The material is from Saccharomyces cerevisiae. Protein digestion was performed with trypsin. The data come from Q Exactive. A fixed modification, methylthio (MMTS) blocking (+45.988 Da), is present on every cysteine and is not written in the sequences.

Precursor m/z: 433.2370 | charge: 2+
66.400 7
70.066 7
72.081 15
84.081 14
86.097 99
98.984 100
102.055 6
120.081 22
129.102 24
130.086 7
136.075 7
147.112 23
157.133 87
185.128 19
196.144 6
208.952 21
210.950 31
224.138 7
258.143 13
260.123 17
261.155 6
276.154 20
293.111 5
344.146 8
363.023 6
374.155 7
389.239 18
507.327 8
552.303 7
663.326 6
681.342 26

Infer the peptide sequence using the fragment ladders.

A neutral mass of 864.459 Da follows from the precursor at m/z 433.2370 with charge 2+.

With water plus a proton (19.018) as the starting point, the y ladder from the C-terminus reads:
y1 147.112: +128.094 = K
y2 276.154: +129.042 = E
y3 389.239: +113.085 = L/I
y4 552.303: +163.064 = Y
y5 681.342: +129.039 = E
Difference between MH+ and the last y ion: 184.12 = a gap consistent with A + L/I

So far the sequence reads [gap 184.12]EYLEK, with masses in place of the unread parts. L = Leu or Ile.

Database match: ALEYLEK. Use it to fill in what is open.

The gap of 184.12 is AL, calculated 184.121.
The peptide's calculated mass is 864.459 Da.

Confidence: confident
Labelled peaks: 84.081 [immonium K-NH3], 86.097 [immonium L/I], 102.055 [immonium E], 129.102 [y1-H2O], 130.086 [y1-NH3], 136.075 [immonium Y], 147.112 [y1], 157.133 [a2], 185.128 [b2], 258.143 [y2-H2O], 276.154 [y2], 293.111 [internal EY], 389.239 [y3], 552.303 [y4], 681.342 [y5]